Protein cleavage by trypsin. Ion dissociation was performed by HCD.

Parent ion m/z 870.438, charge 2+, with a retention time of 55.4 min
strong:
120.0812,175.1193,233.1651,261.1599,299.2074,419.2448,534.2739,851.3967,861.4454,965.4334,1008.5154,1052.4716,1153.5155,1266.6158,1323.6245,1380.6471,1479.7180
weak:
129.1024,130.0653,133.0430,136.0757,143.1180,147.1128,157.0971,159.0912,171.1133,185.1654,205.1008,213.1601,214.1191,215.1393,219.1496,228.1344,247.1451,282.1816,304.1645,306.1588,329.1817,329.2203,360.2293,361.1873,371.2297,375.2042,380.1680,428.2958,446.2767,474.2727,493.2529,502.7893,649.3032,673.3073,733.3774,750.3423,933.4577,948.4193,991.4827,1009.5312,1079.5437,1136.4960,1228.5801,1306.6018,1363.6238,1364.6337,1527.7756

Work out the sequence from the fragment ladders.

Since the precursor at m/z 870.438 has charge 2+, its neutral mass is 1738.861 Da.

Reading the y ions from the C-terminus, with water plus a proton (19.018) as the start:
y1 175.1193: +156.1015 = R
y2 306.1588: +131.0395 = M
y3 419.2448: +113.0860 = L/I
y4 534.2739: +115.0291 = D
y5 649.3032: +115.0293 = D
y6 750.3423: +101.0391 = T
y7 851.3967: +101.0544 = T
y8 965.4334: +114.0367 = N
y9 1052.4716: +87.0382 = S
y10 1153.5155: +101.0439 = T
y11 1266.6158: +113.1003 = L/I
y12 1323.6245: +57.0087 = G
y13 1380.6471: +57.0226 = G
y14 1479.7180: +99.0709 = V
What remains between the final y ion and the whole peptide (MH+)? 260.15 = possibly F + L/I

Here is the b series, read from the N-terminus and starting from a proton (1.007):
b2 261.1599: +260.1526 = possibly F + L/I
b3 360.2293: +99.0694 = V
b? 474.2727: +114.0434 = a mass that would fit N, or G + G

From these steps alone: <gap 260.1526>VGGLTSNTTDDLMR. L is written for L/I.

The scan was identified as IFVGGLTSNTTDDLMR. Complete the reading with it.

260.1526 Da is IF, whose residues add up to 260.152.
Whole peptide: calculated 1738.856 Da, measured 1738.861.

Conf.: 99%
Peak labels: y1 = 175.1193 | y2 = 306.1588 | y3 = 419.2448 | y4 = 534.2739 | y5 = 649.3032 | y6 = 750.3423 | y7 = 851.3967 | y8 = 965.4334 | y9 = 1052.4716 | y10 = 1153.5155 | y11 = 1266.6158 | y12 = 1323.6245 | y13 = 1380.6471 | y14 = 1479.7180 | b2 = 261.1599 | b3 = 360.2293 | b5 = 474.2727 | y8-17 = 948.4193 | y10-17 = 1136.4960 | y12-17 = 1306.6018 | y13-17 = 1363.6238 | a2 = 233.1651 | a5 = 446.2767 | int VG-28 = 129.1024 | int GL-28 = 143.1180 | int VG = 157.0971 | int GL = 171.1133 | int VGG = 214.1191 | int LT = 215.1393 | int FV-28 = 219.1496 | int GGL = 228.1344 | int FV = 247.1451 | int FVG = 304.1645 | int GGLT = 329.1817 | imm(F) = 120.0812 | y13-17 isotope = 1364.6337
Another precursor seems to contribute: NQHIPQYC(+57.02)GSC(+57.02)WAFGATSALADR/3 at m/z 870.73, with y3 = 361.1873 | b3 = 380.1680 | b4 = 493.2529 | y9 = 861.4454 | y10 = 1008.5154